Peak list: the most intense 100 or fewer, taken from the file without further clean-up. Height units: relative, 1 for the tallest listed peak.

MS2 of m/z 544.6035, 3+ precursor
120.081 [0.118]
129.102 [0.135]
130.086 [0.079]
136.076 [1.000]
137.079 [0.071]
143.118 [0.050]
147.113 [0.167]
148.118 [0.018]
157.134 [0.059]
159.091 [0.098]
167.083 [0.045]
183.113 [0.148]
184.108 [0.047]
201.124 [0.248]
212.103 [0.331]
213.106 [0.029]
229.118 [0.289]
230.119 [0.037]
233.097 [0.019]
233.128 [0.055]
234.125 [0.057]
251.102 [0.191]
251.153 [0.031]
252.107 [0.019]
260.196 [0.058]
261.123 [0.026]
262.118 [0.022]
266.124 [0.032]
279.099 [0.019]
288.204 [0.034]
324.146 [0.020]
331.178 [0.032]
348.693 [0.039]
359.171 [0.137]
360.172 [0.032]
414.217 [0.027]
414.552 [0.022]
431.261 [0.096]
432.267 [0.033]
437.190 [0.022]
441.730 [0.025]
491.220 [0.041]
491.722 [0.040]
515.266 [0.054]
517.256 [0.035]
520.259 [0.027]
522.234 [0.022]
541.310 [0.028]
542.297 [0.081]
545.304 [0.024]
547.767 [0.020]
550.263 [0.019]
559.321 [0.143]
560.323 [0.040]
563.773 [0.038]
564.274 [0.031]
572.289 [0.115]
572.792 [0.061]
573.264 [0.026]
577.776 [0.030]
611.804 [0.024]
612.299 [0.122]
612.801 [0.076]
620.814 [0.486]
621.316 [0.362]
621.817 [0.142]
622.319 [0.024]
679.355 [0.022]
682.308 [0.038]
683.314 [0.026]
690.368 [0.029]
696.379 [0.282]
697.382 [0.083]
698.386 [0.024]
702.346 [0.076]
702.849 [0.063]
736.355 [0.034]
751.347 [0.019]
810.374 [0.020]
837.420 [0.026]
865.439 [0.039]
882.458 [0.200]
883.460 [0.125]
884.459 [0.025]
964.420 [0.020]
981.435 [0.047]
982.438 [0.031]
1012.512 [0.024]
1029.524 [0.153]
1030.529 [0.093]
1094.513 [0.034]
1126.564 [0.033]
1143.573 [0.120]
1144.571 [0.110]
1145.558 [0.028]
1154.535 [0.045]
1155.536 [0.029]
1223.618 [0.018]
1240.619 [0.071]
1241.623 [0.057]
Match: LDYPNFWHQGNLK
Posterior probability: 0.99
Formula: C77H106N20O20
Precursor error: -0.3 ppm
Cleavages seen: 10 of 12
Measured neutral mass: 1630.789 Da
Residues the ladder does not order: L1-D2, G10-N11
Fragment assignments: 147.11 y1 +K, 260.20 y2 +L, 431.26 y4 +GN, 559.32 y5 +Q, 696.38 y6 +H, 348.69 y6^2+, 882.46 y7 +W, 441.73 y7^2+, 1029.52 y8 +F, 515.27 y8^2+, 1143.57 y9 +N, 572.29 y9^2+, 1240.62 y10 +P, 620.81 y10^2+, 702.35 y11^2+ +Y, 229.12 b2 +LD, 129.10 y1-H2O, 130.09 y1-NH3, 542.30 y5-NH3, 679.36 y6-NH3, 865.44 y7-NH3, 563.77 y9-NH3^2+, 612.30 y10-NH3^2+, 751.35 y12-NH3^2+, 201.12 a2, 184.11 internal PN-CO, 212.10 internal PN, 233.13 internal YP-CO, 234.13 internal NF-CO, 251.10 internal DY-CO, 261.12 internal YP, 262.12 internal NF, 266.12 internal HQ, 279.10 internal DY, 324.15 internal WH, 359.17 internal PNF, 437.19 internal HQGN, 522.23 internal YPNF, 682.31 internal PNFWH, 120.08 Imm-F, 136.08 Imm-Y, 159.09 Imm-W, 137.08 Imm-Y iso1, 148.12 y1 iso1, 213.11 internal PN iso1, 230.12 b2 iso1, 252.11 internal DY-CO iso1, 360.17 internal PNF iso1, 432.27 y4 iso1, 560.32 y5 iso1, 564.27 y9-NH3^2+ iso1, 572.79 y9^2+ iso1, 612.80 y10-NH3^2+ iso1, 621.32 y10^2+ iso1, 621.82 y10^2+ iso2, 622.32 y10^2+ iso3, 683.31 internal PNFWH iso1, 697.38 y6 iso1, 698.39 y6 iso2, 702.85 y11^2+ iso1, 883.46 y7 iso1, 884.46 y7 iso2, 1030.53 y8 iso1, 1144.57 y9 iso1, 1241.62 y10 iso1

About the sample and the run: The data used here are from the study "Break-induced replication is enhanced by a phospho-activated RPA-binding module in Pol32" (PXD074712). The study covers Escherichia coli and Saccharomyces cerevisiae. Sample conditions: material: recombinant Trx-Pol32 RBM (aa 248-264) fusion protein expressed in E. coli; treatment: in vitro kinase reaction with TAP-tagged Cdc7. The peptides result from digestion with trypsin. Spectra were acquired by HCD fragmentation; the instrument was Orbitrap Exploris 480.